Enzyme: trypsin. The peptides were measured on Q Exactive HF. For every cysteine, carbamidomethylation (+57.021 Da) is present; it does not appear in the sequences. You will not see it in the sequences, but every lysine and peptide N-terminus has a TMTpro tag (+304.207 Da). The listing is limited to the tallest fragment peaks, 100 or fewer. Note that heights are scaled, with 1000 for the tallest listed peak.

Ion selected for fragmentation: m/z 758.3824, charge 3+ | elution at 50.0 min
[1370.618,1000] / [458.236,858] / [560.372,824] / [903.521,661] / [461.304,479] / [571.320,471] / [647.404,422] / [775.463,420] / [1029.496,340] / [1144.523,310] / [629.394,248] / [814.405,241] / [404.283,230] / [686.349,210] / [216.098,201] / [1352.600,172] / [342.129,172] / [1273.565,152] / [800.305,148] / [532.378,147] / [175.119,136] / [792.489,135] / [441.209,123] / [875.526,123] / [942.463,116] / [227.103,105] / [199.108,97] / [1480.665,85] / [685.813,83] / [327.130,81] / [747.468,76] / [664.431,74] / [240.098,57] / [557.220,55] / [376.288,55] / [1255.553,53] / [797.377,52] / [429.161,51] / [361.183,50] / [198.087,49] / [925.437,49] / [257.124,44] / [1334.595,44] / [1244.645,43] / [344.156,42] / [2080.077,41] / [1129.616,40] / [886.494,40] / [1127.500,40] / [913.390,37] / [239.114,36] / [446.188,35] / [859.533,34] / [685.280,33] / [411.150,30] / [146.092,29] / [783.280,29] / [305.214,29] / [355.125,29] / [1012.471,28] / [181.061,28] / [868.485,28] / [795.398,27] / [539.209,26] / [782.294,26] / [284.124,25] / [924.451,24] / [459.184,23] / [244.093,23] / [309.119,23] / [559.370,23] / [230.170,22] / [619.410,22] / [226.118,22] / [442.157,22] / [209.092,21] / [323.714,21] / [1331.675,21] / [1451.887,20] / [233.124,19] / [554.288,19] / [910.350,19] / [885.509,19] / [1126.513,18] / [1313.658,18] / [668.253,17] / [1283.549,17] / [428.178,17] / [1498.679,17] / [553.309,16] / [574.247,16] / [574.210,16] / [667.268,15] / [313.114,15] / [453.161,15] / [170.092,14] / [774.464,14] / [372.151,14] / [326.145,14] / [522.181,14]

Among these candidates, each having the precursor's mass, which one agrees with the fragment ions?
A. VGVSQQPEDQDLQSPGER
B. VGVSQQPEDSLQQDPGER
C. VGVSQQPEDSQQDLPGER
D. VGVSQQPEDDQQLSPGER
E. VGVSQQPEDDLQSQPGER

VGVSQQPEDSQQDLPGER, listed as C. Matched b and y ions stand at 17 for A, 19 for B, 22 for C, 17 for D and 17 for E.

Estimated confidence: confident, 99%
Peak labels:
y1 175.119
internal SQ-H2O 198.087
internal PE-CO 199.108
internal PE-H2O 209.092
internal SQ 216.098
internal QP 226.118
internal PE 227.103
internal QD 244.093
internal QQ 257.124
internal PGE 284.124
intact tag 305.214
internal PED 342.129
y3-NH3 344.156
y3 361.183
internal QQD 372.151
a1 376.288
b1 404.283
internal PEDS 429.161
y4-NH3 441.209
y4 458.236
internal DSQQ 459.184
b2 461.304
a3 532.378
y5-H2O 553.309
y5-NH3 554.288
internal PEDSQ 557.220
b3 560.372
y5 571.320
a4 619.410
b4-H2O 629.394
b4 647.404
internal PEDSQQ 685.280
y12++ 685.813
y6 686.349
a5 747.468
b5 775.463
y7-NH3 797.377
y7 814.405
a6 875.526
b6-H2O 885.509
b6-NH3 886.494
b6 903.521
y8-H2O 924.451
y8-NH3 925.437
y8 942.463
y9-NH3 1012.471
y9 1029.496
y10-H2O 1126.513
y10-NH3 1127.500
b8 1129.616
y10 1144.523
b9 1244.645
y11-H2O 1255.553
y11 1273.565
b10-H2O 1313.658
b10 1331.675
y12-H2O 1352.600
y12 1370.618
y13-H2O 1480.665
y13 1498.679